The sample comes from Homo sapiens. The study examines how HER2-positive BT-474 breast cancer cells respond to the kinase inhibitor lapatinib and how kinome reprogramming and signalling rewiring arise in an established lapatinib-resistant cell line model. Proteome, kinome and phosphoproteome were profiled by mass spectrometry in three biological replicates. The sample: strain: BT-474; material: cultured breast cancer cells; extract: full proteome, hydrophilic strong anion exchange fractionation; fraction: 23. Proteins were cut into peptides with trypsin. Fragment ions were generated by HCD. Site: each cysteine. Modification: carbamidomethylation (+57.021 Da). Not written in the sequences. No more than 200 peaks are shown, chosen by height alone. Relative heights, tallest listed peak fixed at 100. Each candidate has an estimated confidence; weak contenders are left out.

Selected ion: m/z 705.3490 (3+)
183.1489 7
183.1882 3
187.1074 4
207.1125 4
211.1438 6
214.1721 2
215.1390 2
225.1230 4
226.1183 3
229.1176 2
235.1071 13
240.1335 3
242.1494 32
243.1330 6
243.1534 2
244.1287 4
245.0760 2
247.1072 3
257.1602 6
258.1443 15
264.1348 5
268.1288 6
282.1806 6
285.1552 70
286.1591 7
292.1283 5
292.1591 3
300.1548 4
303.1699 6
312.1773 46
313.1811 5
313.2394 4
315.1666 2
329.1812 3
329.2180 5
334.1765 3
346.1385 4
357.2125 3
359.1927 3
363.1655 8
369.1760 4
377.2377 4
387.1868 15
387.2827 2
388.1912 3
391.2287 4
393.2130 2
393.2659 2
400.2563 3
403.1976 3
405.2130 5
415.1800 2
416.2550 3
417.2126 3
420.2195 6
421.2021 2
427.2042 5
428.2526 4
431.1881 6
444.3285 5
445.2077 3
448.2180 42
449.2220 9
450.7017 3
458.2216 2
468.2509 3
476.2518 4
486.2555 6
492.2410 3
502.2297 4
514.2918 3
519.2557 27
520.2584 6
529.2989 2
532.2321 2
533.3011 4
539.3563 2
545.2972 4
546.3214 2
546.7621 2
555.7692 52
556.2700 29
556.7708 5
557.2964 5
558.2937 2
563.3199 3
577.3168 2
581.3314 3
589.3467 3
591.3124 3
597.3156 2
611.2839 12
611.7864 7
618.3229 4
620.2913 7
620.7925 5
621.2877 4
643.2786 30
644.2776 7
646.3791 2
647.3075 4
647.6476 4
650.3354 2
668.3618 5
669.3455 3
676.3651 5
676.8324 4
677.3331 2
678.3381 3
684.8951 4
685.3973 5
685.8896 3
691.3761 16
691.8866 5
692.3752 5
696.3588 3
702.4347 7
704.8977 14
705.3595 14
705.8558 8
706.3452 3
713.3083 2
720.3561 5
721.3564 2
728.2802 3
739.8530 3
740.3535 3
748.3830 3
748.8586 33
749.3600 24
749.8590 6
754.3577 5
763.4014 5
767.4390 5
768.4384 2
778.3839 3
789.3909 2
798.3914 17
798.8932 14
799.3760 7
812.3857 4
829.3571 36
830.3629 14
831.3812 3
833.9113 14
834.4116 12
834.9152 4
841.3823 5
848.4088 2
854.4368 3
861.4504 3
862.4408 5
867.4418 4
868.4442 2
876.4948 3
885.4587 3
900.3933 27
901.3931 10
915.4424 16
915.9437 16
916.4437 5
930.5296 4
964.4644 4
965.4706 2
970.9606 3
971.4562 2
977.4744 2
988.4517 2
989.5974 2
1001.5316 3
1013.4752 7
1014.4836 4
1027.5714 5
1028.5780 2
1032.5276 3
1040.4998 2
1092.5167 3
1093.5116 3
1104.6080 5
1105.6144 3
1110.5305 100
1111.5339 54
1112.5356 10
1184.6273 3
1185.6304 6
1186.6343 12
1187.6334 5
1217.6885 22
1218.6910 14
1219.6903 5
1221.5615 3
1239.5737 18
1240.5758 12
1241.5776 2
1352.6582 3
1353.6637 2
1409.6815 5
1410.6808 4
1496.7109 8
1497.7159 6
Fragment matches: 183.1489 -> internal PL-CO | 187.1074 -> internal VS | 207.1125 -> internal YA-CO | 211.1438 -> internal PL | 215.1390 -> internal LE-CO | 225.1230 -> internal LE-H2O | 226.1183 -> internal VSG-H2O | 235.1071 -> internal YA | 240.1335 -> internal AVS-H2O | 243.1330 -> internal LE | 244.1287 -> internal VSG | 245.0760 -> internal ED | 257.1602 -> a2 | 258.1443 -> internal AVS | 264.1348 -> internal QY-CO | 268.1288 -> b2-NH3 | 282.1806 -> internal PLA | 285.1552 -> b2 | 286.1591 -> b2 isotope | 292.1283 -> internal QY | 300.1548 -> internal GLE | 312.1773 -> y2 | 313.1811 -> y2 isotope | 315.1666 -> internal AVSG | 334.1765 -> internal YAV | 357.2125 -> internal VSGL | 363.1655 -> internal QYA | 387.1868 -> internal SGLE | 388.1912 -> internal SGLE isotope | 415.1800 -> y6^2 | 420.2195 -> a3 | 427.2042 -> y3 | 431.1881 -> b3-NH3 | 448.2180 -> b3 | 449.2220 -> b3 isotope | 450.7017 -> y7^2 | 502.2297 -> b4-NH3 | 519.2557 -> b4 | 520.2584 -> b4 isotope | 546.7621 -> y9-H2O^2 | 555.7692 -> y9^2 | 556.2700 -> y9^2 isotope | 556.7708 -> y9^2 2nd isotope | 611.2839 -> y10-H2O^2 | 611.7864 -> y10-H2O^2 isotope | 618.3229 -> b5 | 620.2913 -> y10^2 | 620.7925 -> y10^2 isotope | 643.2786 -> y5 | 644.2776 -> y5 isotope | 676.8324 -> y11^2 | 677.3331 -> y11^2 isotope | 739.8530 -> y13-H2O^2 | 740.3535 -> y13-H2O^2 isotope | 748.8586 -> y13^2 | 749.3600 -> y13^2 isotope | 749.8590 -> y13^2 2nd isotope | 789.3909 -> y14-H2O^2 | 798.3914 -> y14^2 | 798.8932 -> y14^2 isotope | 829.3571 -> y6 | 830.3629 -> y6 isotope | 833.9113 -> y15^2 | 834.4116 -> y15^2 isotope | 834.9152 -> y15^2 2nd isotope | 900.3933 -> y7 | 901.3931 -> y7 isotope | 915.4424 -> y16^2 | 915.9437 -> y16^2 isotope | 916.4437 -> y16^2 2nd isotope | 970.9606 -> y17-NH3^2 | 971.4562 -> y17-NH3^2 isotope | 1013.4752 -> y8 | 1014.4836 -> y8 isotope | 1092.5167 -> y9-H2O | 1093.5116 -> y9-H2O isotope | 1110.5305 -> y9 | 1111.5339 -> y9 isotope | 1112.5356 -> y9 2nd isotope | 1221.5615 -> y10-H2O | 1239.5737 -> y10 | 1240.5758 -> y10 isotope | 1241.5776 -> y10 2nd isotope | 1352.6582 -> y11 | 1353.6637 -> y11 isotope | 1409.6815 -> y12 | 1410.6808 -> y12 isotope | 1496.7109 -> y13 | 1497.7159 -> y13 isotope
Possible identities:
#1 [Carbamyl]-LQYAVSGLEPLAWSEDHR - high
PTMs: carbamylation on the N-terminus | Calculated monoisotopic mass: 2113.0229 Da | Intensity explained: 68% | Taxon: Homo sapiens | Measured neutral mass: 2113.025 Da | Stretches of unproven order: L1-Q2, S14-E15, H17-R18